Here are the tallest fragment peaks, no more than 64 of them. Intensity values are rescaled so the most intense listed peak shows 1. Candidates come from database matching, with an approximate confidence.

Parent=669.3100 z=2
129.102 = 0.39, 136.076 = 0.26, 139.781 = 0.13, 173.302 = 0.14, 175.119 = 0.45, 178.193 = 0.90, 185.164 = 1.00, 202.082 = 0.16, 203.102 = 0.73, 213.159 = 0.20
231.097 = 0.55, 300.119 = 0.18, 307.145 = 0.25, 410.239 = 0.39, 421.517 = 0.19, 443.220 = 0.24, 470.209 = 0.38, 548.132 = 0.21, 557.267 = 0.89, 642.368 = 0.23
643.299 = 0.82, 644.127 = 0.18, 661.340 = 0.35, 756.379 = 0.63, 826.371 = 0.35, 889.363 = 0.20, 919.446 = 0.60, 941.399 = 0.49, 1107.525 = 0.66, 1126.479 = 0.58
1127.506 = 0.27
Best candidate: TESTYLAEMHR
Probability correct: 99%
Elemental formula: C56H88N16O20S | Theoretical neutral mass: 1336.6082 Da | Precursor mass error: -2.0 ppm | Explained intensity: 39% | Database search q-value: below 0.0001 | From protein: Protein Aster-B (GRAMD1B, Q3KR37) | Residues: 538-548 | Neutral mass: 1336.605 Da | Residues whose order the peaks leave open: T1-E2, S3-T4, A7-E8, M9-H10
Annotation: 643.299: y5, 203.102: a2, 1107.525: y9, 756.379: y6, 919.446: y7, 231.097: b2, 175.119: y1, 136.076: imm(Y), 443.220: y3, 300.119: b3-18

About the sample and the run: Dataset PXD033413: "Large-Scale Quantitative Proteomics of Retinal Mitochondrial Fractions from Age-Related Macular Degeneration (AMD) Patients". In terms of species, the sample is from Homo sapiens. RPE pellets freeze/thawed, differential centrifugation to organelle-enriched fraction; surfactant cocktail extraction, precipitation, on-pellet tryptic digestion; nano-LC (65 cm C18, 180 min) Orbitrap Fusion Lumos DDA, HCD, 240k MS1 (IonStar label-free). Conditions of this sample: material: retinal pigment epithelium, organelle-enriched fraction; clinical group: no AMD (Minnesota Grading System stage 1). For digestion, trypsin was used. Measured on Orbitrap Fusion Lumos.